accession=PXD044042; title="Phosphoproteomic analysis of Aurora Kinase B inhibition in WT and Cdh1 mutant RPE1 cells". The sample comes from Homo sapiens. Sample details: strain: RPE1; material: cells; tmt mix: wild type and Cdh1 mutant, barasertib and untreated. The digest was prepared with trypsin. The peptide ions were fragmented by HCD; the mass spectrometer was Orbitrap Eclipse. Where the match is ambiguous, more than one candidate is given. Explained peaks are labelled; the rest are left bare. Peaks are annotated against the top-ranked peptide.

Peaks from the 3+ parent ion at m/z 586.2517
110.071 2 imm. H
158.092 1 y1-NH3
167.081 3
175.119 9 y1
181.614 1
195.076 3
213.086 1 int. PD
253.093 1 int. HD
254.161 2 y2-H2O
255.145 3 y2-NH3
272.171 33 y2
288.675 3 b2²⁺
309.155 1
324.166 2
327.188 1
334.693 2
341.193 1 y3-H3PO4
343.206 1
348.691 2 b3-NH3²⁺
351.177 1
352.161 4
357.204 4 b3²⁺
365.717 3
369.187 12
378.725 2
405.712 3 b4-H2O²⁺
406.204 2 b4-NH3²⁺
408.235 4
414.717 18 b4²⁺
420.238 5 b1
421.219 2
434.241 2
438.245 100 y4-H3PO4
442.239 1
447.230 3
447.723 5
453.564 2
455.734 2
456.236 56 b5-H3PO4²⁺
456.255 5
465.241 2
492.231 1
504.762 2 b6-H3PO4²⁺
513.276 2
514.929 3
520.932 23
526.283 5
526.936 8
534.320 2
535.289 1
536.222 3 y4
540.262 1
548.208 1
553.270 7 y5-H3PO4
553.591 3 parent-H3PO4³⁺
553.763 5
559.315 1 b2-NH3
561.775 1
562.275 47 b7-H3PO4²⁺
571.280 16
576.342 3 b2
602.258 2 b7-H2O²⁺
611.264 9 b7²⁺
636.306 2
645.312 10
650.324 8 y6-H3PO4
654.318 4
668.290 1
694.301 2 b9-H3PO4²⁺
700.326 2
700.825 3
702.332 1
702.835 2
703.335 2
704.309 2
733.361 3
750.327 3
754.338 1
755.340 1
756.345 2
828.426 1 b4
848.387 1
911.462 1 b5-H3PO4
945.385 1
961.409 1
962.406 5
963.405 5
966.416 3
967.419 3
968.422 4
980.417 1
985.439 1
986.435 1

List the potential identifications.
[+304.2071]-DRHDT[+79.9663]PDPS[+79.9663]PR (99%)

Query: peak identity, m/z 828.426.
Identity of m/z 828.426: b4 - the first 4 residues (DRHD), charge 1+.

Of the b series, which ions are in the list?
b1, b2, b3, b4 and b7.

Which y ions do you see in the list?
y1, y2 and y4.